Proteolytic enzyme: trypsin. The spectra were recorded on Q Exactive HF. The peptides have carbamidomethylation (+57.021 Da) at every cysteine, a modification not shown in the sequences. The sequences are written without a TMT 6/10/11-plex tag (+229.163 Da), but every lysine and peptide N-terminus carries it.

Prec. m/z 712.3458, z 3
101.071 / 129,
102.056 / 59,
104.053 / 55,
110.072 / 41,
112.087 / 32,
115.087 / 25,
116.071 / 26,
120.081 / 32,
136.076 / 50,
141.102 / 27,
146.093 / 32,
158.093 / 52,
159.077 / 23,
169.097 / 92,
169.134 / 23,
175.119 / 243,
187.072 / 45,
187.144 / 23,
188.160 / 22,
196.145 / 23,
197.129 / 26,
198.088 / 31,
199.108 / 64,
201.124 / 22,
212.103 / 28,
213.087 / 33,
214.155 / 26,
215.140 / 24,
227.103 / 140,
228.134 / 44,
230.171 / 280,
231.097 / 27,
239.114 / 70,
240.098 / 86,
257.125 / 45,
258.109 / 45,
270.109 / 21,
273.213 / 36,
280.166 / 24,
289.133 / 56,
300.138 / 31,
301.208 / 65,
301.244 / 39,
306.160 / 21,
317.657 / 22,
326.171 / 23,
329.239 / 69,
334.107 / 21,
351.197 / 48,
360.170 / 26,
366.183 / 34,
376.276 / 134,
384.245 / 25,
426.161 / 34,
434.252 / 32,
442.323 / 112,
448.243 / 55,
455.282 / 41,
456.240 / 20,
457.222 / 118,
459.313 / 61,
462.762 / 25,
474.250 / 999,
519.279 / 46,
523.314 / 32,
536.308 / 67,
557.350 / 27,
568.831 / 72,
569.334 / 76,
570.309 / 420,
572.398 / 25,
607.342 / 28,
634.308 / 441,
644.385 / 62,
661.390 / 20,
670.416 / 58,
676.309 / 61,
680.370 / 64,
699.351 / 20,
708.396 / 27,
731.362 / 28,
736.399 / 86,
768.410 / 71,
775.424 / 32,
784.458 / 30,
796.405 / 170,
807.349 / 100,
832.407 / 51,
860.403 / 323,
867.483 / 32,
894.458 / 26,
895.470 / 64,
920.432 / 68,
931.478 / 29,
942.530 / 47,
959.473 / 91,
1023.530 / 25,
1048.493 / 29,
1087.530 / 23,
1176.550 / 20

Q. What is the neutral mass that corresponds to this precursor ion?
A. Using (m/z − 1.00728) × 3, the mass is 2134.016 Da.

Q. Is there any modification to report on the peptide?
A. Yes, it carries oxidation on M2.

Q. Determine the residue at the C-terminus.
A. Residue: arginine (R).

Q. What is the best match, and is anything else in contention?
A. {"AM[Oxidation]ADPEVQQIMSDPAMR": "firm"}

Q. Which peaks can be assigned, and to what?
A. 101.071 imm(Q), 102.056 imm(E), 104.053 imm(M), 112.087 imm(R-NH3), 141.102 int. PA-CO, 158.093 y1-NH3, 159.077 int. AD-CO, 169.097 int. PA, 175.119 y1, 187.072 int. AD, 199.108 int. PE-CO, 213.087 int. DP, 227.103 int. PE, 228.134 int. VQ, 230.171 intact tag, 257.125 int. QQ, 273.213 a1, 289.133 y2-NH3, 300.138 int. PAM, 301.208 b1, 306.160 y2, 326.171 int. PEV, 334.107 int. M[Oxidation]AD, 360.170 y3-NH3, 384.245 b2-CH4SO, 448.243 b2, 455.282 b3-CH4SO, 456.240 y4-H2O, 457.222 y4-NH3, 474.250 y4, 519.279 b3, 570.309 b4-CH4SO, 634.308 b4, 676.309 y6, 731.362 b5, 796.405 b6-CH4SO, 807.349 y7, 832.407 a6, 860.403 b6, 895.470 b7-CH4SO, 920.432 y8, 931.478 a7, 959.473 b7, 1023.530 b8-CH4SO, 1048.493 y9, 1087.530 b8, 1176.550 y10

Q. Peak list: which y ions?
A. y1, y2, y4, y6, y7, y8, y9 and y10.

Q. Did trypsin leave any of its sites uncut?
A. Zero.